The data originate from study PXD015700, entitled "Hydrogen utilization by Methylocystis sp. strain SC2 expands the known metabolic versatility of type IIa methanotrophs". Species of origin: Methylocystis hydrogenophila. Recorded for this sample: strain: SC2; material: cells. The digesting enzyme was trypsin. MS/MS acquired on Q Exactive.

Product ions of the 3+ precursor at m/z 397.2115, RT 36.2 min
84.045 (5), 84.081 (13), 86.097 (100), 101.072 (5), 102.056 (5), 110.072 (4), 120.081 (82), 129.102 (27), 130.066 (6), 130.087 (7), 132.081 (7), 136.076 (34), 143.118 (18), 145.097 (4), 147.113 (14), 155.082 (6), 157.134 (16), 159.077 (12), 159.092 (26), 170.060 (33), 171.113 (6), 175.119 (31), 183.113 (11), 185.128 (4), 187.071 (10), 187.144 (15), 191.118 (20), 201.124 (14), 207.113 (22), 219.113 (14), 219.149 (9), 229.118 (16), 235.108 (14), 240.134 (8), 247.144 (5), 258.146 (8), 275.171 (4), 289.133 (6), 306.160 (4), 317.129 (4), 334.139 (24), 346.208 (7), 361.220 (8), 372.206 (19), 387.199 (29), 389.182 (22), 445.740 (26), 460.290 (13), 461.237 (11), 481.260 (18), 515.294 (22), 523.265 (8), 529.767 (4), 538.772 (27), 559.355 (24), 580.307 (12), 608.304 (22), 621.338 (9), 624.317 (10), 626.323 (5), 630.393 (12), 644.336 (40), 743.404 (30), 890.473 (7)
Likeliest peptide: LDAFVEKPDR
Confidence: very strong
Mods: none; Calculated mass: 1188.6139 Da; Mass error: -1.0 ppm; Cleavages seen: 8 of 9; Order not shown by the fragments: P8-D9
Fragment ions:
y1: 175.119
y3: 387.199
y4: 515.294
y5: 644.336
y6: 743.404
y6^2+: 372.206
y7: 890.473
y7^2+: 445.740
y8^2+: 481.260
y9^2+: 538.772
b2: 229.118
y5-H2O: 626.323
y9-H2O^2+: 529.767
a2: 201.124
int DA-CO: 159.077
int DA: 187.071
int AF-CO: 191.118
int AF: 219.113
int FV-CO: 219.149
int EK-H2O: 240.134
int FV: 247.144
int EK: 258.146
int DAF: 334.139
imm E-H2O: 84.045
imm K-NH3: 84.081
imm L/I: 86.097
imm E: 102.056
imm F: 120.081